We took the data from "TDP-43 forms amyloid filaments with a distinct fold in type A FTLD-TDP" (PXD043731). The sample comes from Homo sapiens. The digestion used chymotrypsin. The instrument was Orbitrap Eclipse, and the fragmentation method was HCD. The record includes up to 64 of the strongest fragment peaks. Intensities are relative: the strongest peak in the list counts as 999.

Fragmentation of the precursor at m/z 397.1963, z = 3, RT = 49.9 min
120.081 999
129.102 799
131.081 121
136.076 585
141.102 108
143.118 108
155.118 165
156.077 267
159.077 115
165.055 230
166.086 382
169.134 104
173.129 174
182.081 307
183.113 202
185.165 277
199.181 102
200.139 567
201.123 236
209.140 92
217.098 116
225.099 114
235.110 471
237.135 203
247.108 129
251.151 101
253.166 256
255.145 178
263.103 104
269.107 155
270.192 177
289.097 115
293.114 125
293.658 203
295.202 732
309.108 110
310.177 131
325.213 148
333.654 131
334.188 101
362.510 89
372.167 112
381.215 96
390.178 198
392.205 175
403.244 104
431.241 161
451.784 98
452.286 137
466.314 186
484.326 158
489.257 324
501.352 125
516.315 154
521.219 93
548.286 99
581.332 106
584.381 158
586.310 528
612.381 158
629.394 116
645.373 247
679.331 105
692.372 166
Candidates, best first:
  NLDFNPPHVH [99%]
Mods: none; Monoisotopic mass: 1188.5676 Da; Precursor error: -0.4 ppm; Share of listed intensity explained: 27%; Bond coverage: 5 of 9; Protein match: Adenylate kinase 4, mitochondrial (AK4, P27144); Residues: 137-146; Termini: one end was not made by the enzyme; Residues the ladder does not order: N1-N5
Fragment annotation:
120.081 999 Imm-F
129.102 799 ?
131.081 121 ?
136.076 585 ?
141.102 108 ?
143.118 108 ?
155.118 165 ?
156.077 267 y1
159.077 115 ?
165.055 230 ?
166.086 382 ?
169.134 104 ?
173.129 174 ?
182.081 307 ?
183.113 202 ?
185.165 277 ?
199.181 102 ?
200.139 567 a2
201.123 236 ?
209.140 92 ?
217.098 116 ?
225.099 114 ?
235.110 471 ?
237.135 203 y2-H2O
247.108 129 ?
251.151 101 ?
253.166 256 ?
255.145 178 y2
263.103 104 ?
269.107 155 ?
270.192 177 ?
289.097 115 ?
293.114 125 ?
293.658 203 y5^2
295.202 732 ?
309.108 110 ?
310.177 131 ?
325.213 148 ?
333.654 131 ?
334.188 101 internal PHV
362.510 89 ?
372.167 112 ?
381.215 96 ?
390.178 198 ?
392.205 175 y3
403.244 104 ?
431.241 161 internal PPHV
451.784 98 ?
452.286 137 ?
466.314 186 ?
484.326 158 ?
489.257 324 y4
501.352 125 ?
516.315 154 ?
521.219 93 ?
548.286 99 ?
581.332 106 ?
584.381 158 ?
586.310 528 y5
612.381 158 ?
629.394 116 ?
645.373 247 ?
679.331 105 ?
692.372 166 ?